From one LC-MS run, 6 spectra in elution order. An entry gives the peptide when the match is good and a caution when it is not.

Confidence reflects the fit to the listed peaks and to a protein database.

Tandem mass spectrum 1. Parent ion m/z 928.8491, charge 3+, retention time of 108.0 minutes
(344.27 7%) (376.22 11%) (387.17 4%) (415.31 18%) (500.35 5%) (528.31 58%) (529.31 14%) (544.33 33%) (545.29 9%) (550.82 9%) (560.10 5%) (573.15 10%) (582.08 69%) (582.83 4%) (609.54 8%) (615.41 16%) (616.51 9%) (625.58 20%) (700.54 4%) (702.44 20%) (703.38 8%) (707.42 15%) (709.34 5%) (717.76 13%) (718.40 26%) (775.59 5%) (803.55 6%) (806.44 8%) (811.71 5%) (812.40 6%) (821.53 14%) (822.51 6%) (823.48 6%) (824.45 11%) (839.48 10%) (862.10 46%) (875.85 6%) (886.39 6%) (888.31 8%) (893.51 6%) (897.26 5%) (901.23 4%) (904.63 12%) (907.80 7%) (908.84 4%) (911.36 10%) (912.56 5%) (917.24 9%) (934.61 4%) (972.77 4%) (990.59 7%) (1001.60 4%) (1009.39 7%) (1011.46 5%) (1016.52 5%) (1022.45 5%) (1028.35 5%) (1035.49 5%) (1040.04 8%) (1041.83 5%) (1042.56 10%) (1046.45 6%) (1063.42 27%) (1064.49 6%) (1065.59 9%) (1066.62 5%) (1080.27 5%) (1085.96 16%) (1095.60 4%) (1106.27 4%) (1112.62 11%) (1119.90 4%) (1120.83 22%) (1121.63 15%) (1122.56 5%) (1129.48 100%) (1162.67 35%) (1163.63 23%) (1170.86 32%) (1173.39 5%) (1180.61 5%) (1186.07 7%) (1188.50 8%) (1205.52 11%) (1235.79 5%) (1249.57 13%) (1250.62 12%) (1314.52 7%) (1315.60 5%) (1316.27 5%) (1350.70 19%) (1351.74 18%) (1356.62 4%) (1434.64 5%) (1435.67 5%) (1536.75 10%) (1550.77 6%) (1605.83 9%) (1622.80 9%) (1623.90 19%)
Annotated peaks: y1 (376.22), y3 (544.33), y4 (615.41), y5 (702.44), y6 (839.48), y8 (1065.59), y9 (1162.67), y9++ (582.08), y10 (1249.57), y12++ (717.76), y13++ (775.59), y20++ (1129.48), b1 (344.27), b2 (415.31), b3 (528.31), b6 (821.53), b7 (934.61), b10 (1235.79), b11 (1350.70), b14 (1622.80), b19++ (1085.96), b22++ (1205.52), b14-NH3 (1605.83), a2 (387.17), a3 (500.35), y10++ or b4 (625.58), b3 13C (529.31), y3 13C (545.29), y5 13C (703.38), y8 13C (1066.62), y9 13C (1163.63), y10 13C (1250.62), b11 13C (1351.74)
Matches:
1) [TMT6plex]-NALPPVLTTVN[Deamidated]GQSPPEHSAPAK[TMT6plex] [0.95]
Residues the ladder does not order: P4-V6, T8-V10, G12-Q13, P16-E17, P21-A22

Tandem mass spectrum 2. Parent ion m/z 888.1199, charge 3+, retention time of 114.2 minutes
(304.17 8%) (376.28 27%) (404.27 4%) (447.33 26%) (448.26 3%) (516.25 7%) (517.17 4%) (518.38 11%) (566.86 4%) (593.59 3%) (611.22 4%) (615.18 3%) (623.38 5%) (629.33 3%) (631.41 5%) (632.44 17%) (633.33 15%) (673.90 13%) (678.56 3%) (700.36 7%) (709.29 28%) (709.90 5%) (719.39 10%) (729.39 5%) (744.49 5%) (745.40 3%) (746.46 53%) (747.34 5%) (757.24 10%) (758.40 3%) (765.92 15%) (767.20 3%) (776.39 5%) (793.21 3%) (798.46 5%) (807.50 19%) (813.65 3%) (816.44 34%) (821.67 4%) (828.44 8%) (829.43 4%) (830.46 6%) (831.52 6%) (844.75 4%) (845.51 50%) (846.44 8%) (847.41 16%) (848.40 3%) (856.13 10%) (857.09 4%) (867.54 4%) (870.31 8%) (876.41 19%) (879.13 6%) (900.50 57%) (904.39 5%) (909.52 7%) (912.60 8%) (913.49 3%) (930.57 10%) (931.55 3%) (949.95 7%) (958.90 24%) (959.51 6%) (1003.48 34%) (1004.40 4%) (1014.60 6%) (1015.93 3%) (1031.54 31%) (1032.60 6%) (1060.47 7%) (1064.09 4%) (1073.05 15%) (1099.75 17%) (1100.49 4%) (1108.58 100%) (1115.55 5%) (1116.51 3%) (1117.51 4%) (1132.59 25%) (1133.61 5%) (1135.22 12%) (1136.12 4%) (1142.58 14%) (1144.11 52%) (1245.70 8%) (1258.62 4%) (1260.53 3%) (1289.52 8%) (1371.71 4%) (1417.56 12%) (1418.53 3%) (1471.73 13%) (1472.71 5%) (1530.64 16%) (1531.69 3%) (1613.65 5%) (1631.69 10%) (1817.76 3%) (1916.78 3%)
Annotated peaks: y1 (376.28), y2 (447.33), y3 (518.38), y4 (632.44), y5 (746.46), y6 (845.51), y7 (1031.54), y8 (1132.59), y8++ (566.86), y9 (1245.70), y9++ (623.38), y15++ (830.46), b6 (719.39), b7 (776.39), b8 (847.41), b9 (904.39), b10 (1003.48), b11 (1060.47), b12 (1117.51), b14 (1289.52), b15++ (673.90), b16 (1417.56), b16++ (709.29), b17 (1530.64), b17++ (765.92), b18 (1631.69), b18++ (816.44), b19 (1817.76), b19++ (909.52), b20 (1916.78), b20++ (958.90), b22++ (1073.05), b23++ (1108.58), b24++ (1144.11), y5-NH3 (729.39), y6-NH3 (828.44), y7-NH3 (1014.60), y12-NH3 (1471.73), b16-H2O++ (700.36), b18-H2O++ (807.50), b19-H2O++ (900.50), b20-H2O++ (949.95), b22-H2O++ (1064.09), b23-H2O++ (1099.75), b24-H2O++ (1135.22), a9 (876.41), y2 13C (448.26), y5 13C (747.34), y6 13C (846.44), b8 13C (848.40), b10 13C (1004.40), y7 13C (1032.60), y8 13C (1133.61), b16 13C (1418.53), y12-NH3 13C (1472.71), b17 13C (1531.69)
Matches:
1) [TMT6plex]-SGGC[Carbamidomethyl]GAGAGVGGGN[Deamidated]GALTWVNNAAK[TMT6plex] [0.90]
Residues the ladder does not order: S1-A6, G13-N14

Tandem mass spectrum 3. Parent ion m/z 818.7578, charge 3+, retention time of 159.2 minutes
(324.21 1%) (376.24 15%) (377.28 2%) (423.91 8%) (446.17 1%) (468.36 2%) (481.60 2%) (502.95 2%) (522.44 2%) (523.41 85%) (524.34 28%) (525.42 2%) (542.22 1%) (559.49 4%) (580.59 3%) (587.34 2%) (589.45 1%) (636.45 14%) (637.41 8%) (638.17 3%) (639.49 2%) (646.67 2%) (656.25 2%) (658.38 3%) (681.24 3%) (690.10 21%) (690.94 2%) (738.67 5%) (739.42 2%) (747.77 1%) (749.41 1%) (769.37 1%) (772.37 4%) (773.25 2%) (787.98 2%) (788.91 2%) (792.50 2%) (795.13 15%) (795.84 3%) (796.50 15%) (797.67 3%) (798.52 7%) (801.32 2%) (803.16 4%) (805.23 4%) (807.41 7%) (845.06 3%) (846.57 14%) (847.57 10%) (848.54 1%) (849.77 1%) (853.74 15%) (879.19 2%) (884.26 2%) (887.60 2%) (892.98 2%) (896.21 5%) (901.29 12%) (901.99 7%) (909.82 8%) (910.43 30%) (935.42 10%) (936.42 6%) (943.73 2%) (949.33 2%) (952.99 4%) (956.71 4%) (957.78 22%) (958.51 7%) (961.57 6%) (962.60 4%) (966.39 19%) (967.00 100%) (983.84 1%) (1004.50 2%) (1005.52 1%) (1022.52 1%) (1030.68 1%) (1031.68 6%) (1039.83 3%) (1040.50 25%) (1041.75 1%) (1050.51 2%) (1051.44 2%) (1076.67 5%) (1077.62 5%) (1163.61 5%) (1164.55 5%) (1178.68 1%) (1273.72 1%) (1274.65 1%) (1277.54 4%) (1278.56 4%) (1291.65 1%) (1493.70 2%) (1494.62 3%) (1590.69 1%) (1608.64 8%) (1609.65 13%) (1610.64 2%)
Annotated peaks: y1 (376.24), y2 (523.41), y3 (636.45), y5 (846.57), y5++ (423.91), y6 (961.57), y7 (1076.67), b3 (587.34), b4 (658.38), b5 (772.37), b6 (935.42), b8 (1163.61), b9 (1277.54), b9++ (639.49), b10++ (690.10), b11 (1493.70), b12 (1608.64), b13++ (853.74), b14++ (909.82), b15++ (966.39), b16++ (1040.50), b12-H2O++ (795.84), b15-H2O++ (957.78), b14-H2O++ or b14-NH3++ (901.29), y1 13C (377.28), y2 13C (524.34), b5 13C (773.25), y5 13C (847.57), b6 13C (936.42), y6 13C (962.60)
Matches:
1) [TMT6plex]-NDQANYS[Formyl]LNTDDPLIFK[TMT6plex] [0.75]
2) something unlisted [0.25]

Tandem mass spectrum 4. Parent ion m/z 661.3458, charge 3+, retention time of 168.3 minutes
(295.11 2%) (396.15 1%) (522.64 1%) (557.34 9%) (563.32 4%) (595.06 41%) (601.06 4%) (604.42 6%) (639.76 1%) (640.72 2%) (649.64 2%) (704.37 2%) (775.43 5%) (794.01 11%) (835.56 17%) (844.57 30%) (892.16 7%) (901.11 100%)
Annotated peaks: y2 (295.11), y3 (396.15), y11++ (604.42), b4 (704.37), b5 (775.43), b13++ (794.01), b14++ (844.57), b15++ (901.11), b14-H2O++ (835.56), b15-H2O++ (892.16)
Matches:
1) [TMT6plex]-LDFVAPATGAHNYTLY [0.90]
Residues the ladder does not order: L1-V4, P6-Y13

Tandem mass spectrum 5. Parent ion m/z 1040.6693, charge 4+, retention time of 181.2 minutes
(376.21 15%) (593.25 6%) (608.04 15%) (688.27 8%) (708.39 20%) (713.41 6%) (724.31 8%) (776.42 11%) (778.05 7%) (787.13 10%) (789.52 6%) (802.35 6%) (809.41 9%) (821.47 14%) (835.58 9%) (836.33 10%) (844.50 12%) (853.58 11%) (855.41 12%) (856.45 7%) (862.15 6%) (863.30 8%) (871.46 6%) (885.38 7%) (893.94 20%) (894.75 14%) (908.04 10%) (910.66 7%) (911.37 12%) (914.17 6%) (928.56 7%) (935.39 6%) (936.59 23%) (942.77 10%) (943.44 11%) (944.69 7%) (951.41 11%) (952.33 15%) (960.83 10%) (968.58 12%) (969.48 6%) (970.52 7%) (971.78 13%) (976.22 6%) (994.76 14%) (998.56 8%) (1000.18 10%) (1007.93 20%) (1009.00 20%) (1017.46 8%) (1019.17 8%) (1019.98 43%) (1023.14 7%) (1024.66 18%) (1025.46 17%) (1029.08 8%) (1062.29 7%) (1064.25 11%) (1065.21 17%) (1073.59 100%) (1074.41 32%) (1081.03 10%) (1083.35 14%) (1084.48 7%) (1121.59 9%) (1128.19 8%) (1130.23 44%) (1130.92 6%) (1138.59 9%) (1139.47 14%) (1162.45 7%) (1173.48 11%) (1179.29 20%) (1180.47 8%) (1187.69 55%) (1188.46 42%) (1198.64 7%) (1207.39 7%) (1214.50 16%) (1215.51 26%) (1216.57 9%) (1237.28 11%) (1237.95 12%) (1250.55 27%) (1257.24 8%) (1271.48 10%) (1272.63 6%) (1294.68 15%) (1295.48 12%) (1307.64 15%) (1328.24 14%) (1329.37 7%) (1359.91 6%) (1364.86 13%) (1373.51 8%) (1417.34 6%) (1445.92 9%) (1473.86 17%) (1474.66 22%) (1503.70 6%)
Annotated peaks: y1 (376.21), y6 (1017.46), y11++ (789.52), y13++ (853.58), y17++ (1073.59), y18++ (1130.23), y19++ (1187.69), y20++ (1237.28), y21++ (1294.68), y25++ (1473.86), b3 (593.25), b4 (724.31), b5 (855.41), b7 (1083.35), b8 (1214.50), b9 (1271.48), b16++ (1007.93), y5-NH3 (885.38), y8-NH3 (1215.51), y16-H3PO4++ (976.22), y18-H3PO4++ (1081.03), y19-H3PO4++ (1138.59), b6-NH3 (952.33), b6-H2O or b15++ (951.41), y17-H3PO4++ or y16++ (1024.66), b5 13C (856.45), b7 13C (1084.48), y8-NH3 13C (1216.57), b9 13C (1272.63)
Matches:
1) [TMT6plex]-FSEMMNNMGGDEDVDLPEVDGADDDSQDS[Phospho]DDEK[TMT6plex] [0.80]
2) [TMT6plex]-FSEMMNNMGGDEDVDLPEVDGADDDS[Phospho]QDSDDEK[TMT6plex] [0.10]
Positional isomers that this scan does not fully resolve.

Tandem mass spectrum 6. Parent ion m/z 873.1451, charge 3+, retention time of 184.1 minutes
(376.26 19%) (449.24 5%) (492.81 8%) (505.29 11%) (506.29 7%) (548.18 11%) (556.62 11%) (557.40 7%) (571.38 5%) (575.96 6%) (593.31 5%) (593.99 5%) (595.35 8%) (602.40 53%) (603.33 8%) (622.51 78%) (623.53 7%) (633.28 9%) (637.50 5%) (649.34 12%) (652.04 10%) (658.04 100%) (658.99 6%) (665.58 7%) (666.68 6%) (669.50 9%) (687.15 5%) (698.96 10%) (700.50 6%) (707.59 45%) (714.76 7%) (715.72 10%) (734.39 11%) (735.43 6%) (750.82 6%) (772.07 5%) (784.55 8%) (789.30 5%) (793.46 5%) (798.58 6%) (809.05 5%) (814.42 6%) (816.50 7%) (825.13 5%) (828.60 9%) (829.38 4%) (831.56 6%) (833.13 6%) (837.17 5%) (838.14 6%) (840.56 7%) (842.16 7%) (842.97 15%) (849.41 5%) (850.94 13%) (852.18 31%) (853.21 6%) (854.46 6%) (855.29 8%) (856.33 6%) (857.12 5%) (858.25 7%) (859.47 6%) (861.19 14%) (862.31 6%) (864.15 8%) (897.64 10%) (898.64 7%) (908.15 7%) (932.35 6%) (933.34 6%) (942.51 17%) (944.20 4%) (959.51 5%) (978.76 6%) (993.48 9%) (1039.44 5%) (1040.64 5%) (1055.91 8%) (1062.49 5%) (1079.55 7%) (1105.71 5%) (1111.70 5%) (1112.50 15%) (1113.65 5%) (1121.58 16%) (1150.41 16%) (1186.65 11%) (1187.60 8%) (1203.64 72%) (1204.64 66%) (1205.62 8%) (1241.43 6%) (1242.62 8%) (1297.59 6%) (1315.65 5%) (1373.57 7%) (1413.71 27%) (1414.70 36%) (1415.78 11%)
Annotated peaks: y1 (376.26), y2 (505.29), y3 (633.28), y4 (734.39), y6 (993.48), y8 (1203.64), y8++ (602.40), y9++ (652.04), b4 (669.50), b5 (784.55), b6 (897.64), b8 (1112.50), b9++ (622.51), b10++ (658.04), b11 (1413.71), b11++ (707.59), y8-NH3 (1186.65), b10-H2O++ or b10-NH3++ (649.34), y4 13C (735.43), b6 13C (898.64), b8 13C (1113.65), y8-NH3 13C (1187.60), y8 13C (1204.64)
Matches:
1) [TMT6plex]-QPTIDLSQMAVPIQMTQEK[TMT6plex] isolated at M+1 [0.90]
2) [TMT6plex]-QPTIDLSQ[Deamidated]MAVPIQMTQEK[TMT6plex] [0.05]
The extra dalton could be deamidation or an isotope peak.
Residues the ladder does not order: Q1-I4, S7-Q8, P12-I13, Q14-M15

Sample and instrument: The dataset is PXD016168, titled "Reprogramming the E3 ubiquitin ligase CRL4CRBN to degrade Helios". The biological source of the sample is Homo sapiens. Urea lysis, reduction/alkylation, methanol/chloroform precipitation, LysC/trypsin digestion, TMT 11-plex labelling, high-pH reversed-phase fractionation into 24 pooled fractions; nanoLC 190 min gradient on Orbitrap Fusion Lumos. Proteolysis: trypsin. Measured on Orbitrap Fusion Lumos (CID). Fragments were measured at unit resolution, so match them within 0.5 m/z.